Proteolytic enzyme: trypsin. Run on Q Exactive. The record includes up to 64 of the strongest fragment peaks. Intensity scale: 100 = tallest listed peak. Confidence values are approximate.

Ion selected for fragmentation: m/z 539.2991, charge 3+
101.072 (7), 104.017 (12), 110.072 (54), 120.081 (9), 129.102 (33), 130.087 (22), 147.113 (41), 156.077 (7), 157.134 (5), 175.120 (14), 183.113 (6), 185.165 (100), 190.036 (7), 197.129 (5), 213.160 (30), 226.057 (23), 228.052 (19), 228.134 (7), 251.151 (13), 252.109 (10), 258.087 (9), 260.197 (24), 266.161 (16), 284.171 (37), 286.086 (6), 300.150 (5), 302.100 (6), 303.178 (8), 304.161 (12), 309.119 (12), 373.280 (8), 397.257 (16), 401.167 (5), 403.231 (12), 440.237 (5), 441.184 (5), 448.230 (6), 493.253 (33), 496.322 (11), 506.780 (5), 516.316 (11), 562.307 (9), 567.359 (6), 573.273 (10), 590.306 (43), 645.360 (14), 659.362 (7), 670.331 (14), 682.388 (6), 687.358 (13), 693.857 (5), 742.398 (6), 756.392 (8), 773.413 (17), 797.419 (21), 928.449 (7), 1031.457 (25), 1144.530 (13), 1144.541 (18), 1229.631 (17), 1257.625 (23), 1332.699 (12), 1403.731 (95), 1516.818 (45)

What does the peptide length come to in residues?
Its length is 14 residues.

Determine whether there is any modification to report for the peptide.
None.

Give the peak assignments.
[(185.165, "a2"), (1403.731, "y12"), (1516.818, "y13"), (147.113, "y1"), (129.102, "y1-18"), (213.160, "b2"), (260.197, "y2"), (130.087, "y1-17"), (1332.699, "y11"), (373.280, "y3"), (742.398, "b7"), (693.857, "y12-17^2")]

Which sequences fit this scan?
#1 VLAMNRGEKEDILK: confident, 99%